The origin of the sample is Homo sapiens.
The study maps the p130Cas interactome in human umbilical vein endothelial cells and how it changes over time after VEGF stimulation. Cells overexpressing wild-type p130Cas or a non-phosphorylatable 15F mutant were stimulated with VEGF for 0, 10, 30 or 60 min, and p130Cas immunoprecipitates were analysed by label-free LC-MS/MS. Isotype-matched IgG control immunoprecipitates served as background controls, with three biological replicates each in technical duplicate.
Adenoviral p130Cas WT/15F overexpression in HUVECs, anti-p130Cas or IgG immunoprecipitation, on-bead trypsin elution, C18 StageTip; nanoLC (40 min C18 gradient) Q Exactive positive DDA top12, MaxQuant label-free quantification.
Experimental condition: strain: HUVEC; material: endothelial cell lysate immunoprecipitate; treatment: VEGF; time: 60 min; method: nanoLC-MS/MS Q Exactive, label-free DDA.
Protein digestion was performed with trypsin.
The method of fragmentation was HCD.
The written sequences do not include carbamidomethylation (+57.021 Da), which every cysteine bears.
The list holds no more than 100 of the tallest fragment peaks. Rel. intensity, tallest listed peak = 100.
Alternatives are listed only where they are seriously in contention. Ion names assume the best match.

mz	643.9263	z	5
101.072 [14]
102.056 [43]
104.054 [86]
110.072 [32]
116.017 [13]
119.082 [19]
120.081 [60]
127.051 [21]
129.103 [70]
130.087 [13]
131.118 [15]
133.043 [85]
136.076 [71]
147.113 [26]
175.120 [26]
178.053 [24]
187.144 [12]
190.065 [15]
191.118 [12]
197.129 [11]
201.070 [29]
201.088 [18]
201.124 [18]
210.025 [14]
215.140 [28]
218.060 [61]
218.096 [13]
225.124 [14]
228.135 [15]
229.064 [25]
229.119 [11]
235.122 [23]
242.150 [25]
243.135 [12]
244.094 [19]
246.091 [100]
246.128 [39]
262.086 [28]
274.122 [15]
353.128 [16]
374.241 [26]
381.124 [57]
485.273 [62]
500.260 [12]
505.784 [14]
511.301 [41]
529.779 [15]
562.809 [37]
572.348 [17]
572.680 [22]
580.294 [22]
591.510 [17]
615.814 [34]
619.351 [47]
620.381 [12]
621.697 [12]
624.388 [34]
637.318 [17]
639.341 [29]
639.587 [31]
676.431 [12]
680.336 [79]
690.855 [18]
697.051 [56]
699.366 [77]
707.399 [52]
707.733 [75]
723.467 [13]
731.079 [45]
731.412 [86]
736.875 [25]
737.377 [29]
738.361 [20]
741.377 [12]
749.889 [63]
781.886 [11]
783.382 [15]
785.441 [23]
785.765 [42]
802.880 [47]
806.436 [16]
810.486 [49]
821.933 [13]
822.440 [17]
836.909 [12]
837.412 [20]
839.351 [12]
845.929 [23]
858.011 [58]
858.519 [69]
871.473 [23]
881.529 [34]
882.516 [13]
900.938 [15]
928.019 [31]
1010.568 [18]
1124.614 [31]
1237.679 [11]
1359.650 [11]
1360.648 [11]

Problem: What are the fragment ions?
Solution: Imm-E = 102.06, Imm-M = 104.05, Imm-H = 110.07, Imm-F = 120.08, y(1)-H2O = 129.10, y(1)-NH3 = 130.09, Imm-C(cam) = 133.04, y(1) = 147.11, a(2) = 218.10, b(2)-NH3 = 229.06, b(2) = 246.09, y(3) = 374.24, y(13)^3 = 500.26, y(9)^2 = 505.78, y(4) = 511.30, y(10)^2 = 562.81, y(11)^2 = 619.35, y(5) = 624.39, b(11)^2 = 637.32, y(12)-NH3^2 = 690.86, y(12)^2 = 699.37, b(13)^2 = 738.36, y(13)-NH3^2 = 741.38, y(13)^2 = 749.89, b(14)^2 = 802.88, y(14)^2 = 806.44, y(7) = 810.49, y(8) = 881.53, b(16)-H2O^2 = 900.94, y(9) = 1010.57, y(10) = 1124.61

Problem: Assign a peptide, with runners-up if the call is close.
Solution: MNPPKFSKVEDMAELTCLNEASVLHNLK
How sure: secure, 99%

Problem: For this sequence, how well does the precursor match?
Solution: The calculated m/z comes out at 643.9238, for an error of +3.9 ppm.

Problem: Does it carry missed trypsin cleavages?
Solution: 2, located after K5 and K8.

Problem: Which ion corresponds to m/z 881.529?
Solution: Assignment for m/z 881.529: y(8), i.e. the last 8 residues (ASVLHNLK), charge 1+.

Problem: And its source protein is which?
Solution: Myosin-10 (MYH10, P35580), residues 79 to 106; it is shared, with other genes numbering 1.